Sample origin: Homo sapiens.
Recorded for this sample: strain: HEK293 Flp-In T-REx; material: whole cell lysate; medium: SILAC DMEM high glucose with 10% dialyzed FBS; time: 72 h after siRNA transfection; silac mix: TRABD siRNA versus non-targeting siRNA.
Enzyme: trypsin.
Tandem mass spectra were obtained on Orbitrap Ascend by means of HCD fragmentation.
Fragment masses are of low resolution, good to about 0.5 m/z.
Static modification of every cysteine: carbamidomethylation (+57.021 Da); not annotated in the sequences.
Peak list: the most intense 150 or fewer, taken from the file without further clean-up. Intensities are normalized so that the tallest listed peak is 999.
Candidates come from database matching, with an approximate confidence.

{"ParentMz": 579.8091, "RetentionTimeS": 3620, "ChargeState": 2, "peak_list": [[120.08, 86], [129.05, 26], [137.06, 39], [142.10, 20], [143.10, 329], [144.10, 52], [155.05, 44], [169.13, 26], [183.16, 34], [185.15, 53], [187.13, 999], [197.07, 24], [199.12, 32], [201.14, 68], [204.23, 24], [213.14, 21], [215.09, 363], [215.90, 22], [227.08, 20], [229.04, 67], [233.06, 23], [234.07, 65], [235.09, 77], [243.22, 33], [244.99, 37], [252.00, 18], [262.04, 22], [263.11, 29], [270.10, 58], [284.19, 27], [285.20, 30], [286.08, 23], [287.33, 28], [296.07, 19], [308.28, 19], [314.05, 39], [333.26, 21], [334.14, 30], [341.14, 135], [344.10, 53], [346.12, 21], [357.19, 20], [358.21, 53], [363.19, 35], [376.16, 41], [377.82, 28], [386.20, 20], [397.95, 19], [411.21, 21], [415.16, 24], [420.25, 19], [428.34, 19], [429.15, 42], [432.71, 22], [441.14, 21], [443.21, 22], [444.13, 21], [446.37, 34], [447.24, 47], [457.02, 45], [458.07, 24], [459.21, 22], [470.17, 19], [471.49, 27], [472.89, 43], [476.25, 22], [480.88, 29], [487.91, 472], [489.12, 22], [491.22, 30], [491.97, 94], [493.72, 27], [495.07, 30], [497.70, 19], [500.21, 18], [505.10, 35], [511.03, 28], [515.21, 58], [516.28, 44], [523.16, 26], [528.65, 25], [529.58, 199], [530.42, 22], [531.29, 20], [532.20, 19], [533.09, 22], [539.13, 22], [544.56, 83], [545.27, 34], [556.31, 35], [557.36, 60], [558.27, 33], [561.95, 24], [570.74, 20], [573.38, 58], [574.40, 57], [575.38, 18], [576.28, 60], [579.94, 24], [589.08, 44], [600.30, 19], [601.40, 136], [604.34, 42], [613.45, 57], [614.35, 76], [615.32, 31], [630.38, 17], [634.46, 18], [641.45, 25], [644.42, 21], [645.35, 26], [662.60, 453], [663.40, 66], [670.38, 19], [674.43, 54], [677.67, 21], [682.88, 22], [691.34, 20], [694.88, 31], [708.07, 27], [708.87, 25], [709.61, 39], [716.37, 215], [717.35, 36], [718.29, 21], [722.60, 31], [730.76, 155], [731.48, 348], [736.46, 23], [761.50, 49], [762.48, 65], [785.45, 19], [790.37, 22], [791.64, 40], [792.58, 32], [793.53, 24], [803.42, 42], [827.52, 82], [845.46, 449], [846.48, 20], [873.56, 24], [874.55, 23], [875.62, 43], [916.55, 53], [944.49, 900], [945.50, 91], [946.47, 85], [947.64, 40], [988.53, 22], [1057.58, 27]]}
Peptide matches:
- TLVEDLFADK[Label:13C(6)15N(2)] (99%)
Elemental formula: C46[13C]6H83N9[15N]2O18
Intensity explained: 44%
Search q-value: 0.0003
From protein: U5 small nuclear ribonucleoprotein 200 kDa helicase (SNRNP200, O75643)
Taxon: Homo sapiens
Ions assigned: 187.13 [a2+], 944.49 [y8+], 487.91 [y4+], 845.46 [y7+], 215.09 [b2+], 716.37 [y6+], 529.58 [y9++], 601.40 [y5+], 341.14 [y3+], 945.50 [y8+ isotope], 120.08 [F immonium], 827.52 [y7-H2O+], 270.10 [y2+], 155.05 [y1+], 717.35 [y6+ isotope], 1057.58 [y9+], 443.21 [b4+], 846.48 [y7+ isotope]